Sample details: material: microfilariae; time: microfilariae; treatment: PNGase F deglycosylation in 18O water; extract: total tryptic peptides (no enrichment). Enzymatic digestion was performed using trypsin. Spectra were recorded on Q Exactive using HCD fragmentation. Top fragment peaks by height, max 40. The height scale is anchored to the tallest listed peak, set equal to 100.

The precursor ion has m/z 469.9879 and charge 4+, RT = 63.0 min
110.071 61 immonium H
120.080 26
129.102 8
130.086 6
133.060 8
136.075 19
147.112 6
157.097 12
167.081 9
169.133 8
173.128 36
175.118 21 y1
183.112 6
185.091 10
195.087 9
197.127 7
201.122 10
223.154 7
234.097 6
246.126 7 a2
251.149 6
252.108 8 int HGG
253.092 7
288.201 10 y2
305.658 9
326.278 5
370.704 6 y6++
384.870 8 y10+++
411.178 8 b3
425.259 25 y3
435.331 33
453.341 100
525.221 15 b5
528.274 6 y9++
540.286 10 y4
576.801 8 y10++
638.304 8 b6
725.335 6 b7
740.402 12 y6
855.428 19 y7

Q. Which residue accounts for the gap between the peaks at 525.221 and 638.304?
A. Here the gap is 113.083, a match for leucine or isoleucine (L/I) with its residue mass of 113.084.

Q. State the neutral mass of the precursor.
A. M = (m/z − 1.00728) × 4 = 1875.922 Da.

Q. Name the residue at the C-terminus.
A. R = arginine.

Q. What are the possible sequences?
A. C[Carbamidomethyl]LHGGLSPSIDSLDHIR
Estimated probability: 0.99

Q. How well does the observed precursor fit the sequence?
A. The theoretical m/z is 469.9888, which gives an error of -1.9 ppm.

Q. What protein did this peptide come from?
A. Serine/threonine-protein phosphatase (bma-let-92.1, A0A0K0K0W1), residues 179 to 195; number of other genes with the same peptide: 1.